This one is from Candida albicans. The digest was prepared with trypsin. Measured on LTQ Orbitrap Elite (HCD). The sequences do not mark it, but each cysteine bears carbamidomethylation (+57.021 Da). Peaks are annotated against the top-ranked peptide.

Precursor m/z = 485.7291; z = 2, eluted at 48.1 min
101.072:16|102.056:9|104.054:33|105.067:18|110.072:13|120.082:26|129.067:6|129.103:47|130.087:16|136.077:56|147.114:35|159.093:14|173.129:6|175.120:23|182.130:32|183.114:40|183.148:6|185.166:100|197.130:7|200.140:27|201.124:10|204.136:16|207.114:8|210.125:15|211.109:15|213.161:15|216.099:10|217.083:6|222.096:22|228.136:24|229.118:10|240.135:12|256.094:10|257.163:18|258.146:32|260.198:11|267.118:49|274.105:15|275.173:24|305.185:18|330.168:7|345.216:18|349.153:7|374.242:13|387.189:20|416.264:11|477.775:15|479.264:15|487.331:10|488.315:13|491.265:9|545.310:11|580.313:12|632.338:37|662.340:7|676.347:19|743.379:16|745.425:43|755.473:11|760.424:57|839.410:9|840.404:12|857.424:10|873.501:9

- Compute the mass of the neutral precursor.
  A neutral mass of 969.444 Da follows from (m/z − 1.00728) × 2.

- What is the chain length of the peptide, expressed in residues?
  It has 8 residues.

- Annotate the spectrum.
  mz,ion
147.114,y1
204.136,y2
305.185,y3
491.265,y4
676.347,y6
839.410,y7
129.103,y1-H2O
130.087,y1-NH3
267.118,a2
349.153,internal YAN
104.054,immonium M
136.077,immonium Y
159.093,immonium W

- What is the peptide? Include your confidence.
  MYANWTGK
Assignment confidence: high